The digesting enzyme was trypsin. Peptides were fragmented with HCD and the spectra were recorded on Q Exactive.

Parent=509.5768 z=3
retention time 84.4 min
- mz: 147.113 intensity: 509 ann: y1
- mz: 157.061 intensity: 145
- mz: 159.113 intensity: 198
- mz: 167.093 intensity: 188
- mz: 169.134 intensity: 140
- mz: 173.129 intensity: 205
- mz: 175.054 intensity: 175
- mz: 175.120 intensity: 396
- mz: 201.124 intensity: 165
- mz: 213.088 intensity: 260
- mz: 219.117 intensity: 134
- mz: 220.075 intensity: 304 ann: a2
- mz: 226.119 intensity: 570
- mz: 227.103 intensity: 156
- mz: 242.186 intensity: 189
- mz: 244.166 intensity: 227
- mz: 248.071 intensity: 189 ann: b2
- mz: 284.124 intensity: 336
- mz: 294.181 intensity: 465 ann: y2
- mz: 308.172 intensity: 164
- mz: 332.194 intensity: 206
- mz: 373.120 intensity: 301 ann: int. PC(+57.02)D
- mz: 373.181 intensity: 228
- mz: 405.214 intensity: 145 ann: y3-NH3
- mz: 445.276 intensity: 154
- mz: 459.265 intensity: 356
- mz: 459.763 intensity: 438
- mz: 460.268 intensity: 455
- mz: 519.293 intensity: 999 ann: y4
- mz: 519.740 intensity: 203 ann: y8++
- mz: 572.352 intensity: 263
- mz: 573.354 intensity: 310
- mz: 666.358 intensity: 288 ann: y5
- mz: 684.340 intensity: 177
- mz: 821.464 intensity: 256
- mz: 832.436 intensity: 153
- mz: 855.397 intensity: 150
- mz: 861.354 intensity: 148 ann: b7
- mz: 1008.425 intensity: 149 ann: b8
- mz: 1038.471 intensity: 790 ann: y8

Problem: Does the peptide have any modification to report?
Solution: Yes, the peptide has carbamidomethylation on C1 and carbamidomethylation on C6.

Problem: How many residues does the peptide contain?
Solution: It has 12 residues.

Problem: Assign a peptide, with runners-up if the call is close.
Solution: C(+57.02)SLKPC(+57.02)DFPQFK
Conf.: 99%

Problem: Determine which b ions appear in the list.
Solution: b2, b7 and b8.

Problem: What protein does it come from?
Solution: Complement factor H (Cfh, Q91YB6), residues 320 to 331 (not unique: other genes encoding it, 1).

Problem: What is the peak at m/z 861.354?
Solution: m/z 861.354 = b7; the first 7 residues (CSLKPCD), charge 1+.

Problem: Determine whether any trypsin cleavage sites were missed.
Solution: No missed sites.